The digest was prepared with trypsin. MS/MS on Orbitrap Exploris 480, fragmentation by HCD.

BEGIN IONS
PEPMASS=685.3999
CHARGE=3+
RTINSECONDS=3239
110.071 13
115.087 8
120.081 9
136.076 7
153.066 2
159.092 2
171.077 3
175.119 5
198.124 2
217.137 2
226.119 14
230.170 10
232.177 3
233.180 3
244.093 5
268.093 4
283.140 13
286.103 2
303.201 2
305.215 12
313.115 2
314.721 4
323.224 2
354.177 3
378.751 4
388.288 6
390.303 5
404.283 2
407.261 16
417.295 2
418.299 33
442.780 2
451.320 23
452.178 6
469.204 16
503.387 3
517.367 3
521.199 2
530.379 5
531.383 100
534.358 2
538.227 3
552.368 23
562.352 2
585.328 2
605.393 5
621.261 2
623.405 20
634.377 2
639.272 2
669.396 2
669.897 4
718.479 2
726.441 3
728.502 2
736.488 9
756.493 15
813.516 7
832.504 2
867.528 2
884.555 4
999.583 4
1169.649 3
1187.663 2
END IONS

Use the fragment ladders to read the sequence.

The precursor has m/z 685.3999 and charge 3+, which gives a neutral mass of 2053.178 Da.

y ladder, starting at 19.018 for water plus a proton, read from the C-terminus:
y1 451.320: +432.302 = K(+304.21)
y2 552.368: +101.048 = T
y3 623.405: +71.037 = A
y4 736.488: +113.083 = L/I
y5 867.528: +131.040 = M
Whole peptide (MH+) minus the last y ion: 1186.66 = a stretch that the mass alone does not identify

b ladder, starting at 1.007 for a proton, read from the N-terminus:
b1 418.299: +417.292 = L/I with the terminal +304.21
b2 531.383: +113.084 = L/I
b4 756.493: +225.110 = a gap (could be P + Q, in either order)
b5 813.516: +57.023 = G
b6 884.555: +71.039 = A
b7 999.583: +115.028 = D
b9 1187.663: +188.080 = a gap (could be G + M, or S + T, in either order)

These steps get as far as [TMTpro]-LL[gap 225.110]GAD[gap 188.080]MLATK[TMTpro], leaving the gaps open. Mass does not tell L from I, so L stands for either.

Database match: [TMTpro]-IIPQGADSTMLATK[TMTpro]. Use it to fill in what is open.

- PQ: calculated 225.111, observed 225.110
- ST: calculated 188.080, observed 188.080
The peptide's calculated mass is 2053.174 Da.

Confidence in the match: 0.99
Ions assigned:
int. PQ-CO	198.12
int. PQ	226.12
int. GAD	244.09
int. PQG	283.14
y3-H2O²⁺	303.20
cleaved tag	305.22
int. PQGA	354.18
a1	390.30
b1	418.30
y1	451.32
int. PQGAD	469.20
a2	503.39
b2	531.38
y2-H2O	534.36
y2	552.37
y3-H2O	605.39
y3	623.41
y4-H2O	718.48
a4	728.50
y4	736.49
b4	756.49
b5	813.52
y5	867.53
b6	884.56
b7	999.58
b9-H2O	1169.65
b9	1187.66